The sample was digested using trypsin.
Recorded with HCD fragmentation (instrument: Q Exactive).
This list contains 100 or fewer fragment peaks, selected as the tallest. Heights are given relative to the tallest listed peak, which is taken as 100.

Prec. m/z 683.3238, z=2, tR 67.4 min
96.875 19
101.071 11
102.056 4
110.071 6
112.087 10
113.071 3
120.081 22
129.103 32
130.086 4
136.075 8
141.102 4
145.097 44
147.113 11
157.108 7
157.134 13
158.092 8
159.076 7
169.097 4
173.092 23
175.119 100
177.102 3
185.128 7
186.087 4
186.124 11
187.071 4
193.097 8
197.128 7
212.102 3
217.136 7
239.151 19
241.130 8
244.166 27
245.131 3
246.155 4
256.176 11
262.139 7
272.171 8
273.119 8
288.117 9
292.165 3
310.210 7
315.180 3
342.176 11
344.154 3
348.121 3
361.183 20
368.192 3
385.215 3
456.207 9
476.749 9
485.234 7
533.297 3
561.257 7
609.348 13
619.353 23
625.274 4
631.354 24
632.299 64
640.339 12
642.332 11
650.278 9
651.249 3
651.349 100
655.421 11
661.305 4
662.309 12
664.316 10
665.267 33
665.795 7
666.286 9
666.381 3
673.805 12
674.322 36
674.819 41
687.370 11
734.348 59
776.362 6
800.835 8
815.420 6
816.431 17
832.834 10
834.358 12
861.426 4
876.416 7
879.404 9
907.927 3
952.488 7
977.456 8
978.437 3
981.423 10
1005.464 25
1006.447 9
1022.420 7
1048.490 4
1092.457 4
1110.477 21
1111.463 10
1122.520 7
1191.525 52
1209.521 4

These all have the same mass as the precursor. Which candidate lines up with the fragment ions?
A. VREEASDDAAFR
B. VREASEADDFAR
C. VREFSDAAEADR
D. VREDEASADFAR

C = VREFSDAAEADR.

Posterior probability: 99%
Explained peaks: y1 = 175.119, y6 = 632.299, b6 = 734.348, b11 = 1191.525, parent-NH3 2+ = 674.819, parent-H2O 2+ = 674.322, b9 = 1005.464, F immonium = 120.081, y10 = 1110.477, y3 = 361.183, b2-NH3 = 239.151, y8 = 834.358, b2 = 256.176, R-NH3 immonium = 112.087, y9 = 981.423, y2-NH3 = 273.119, y1-NH3 = 158.092, b8 = 876.416, y5 = 561.257, y1-H2O = 157.108, E immonium = 102.056, y10-H2O = 1092.457, y11-NH3 2+ = 625.274, y3-NH3 = 344.154, b3 = 385.215, b3-NH3 = 368.192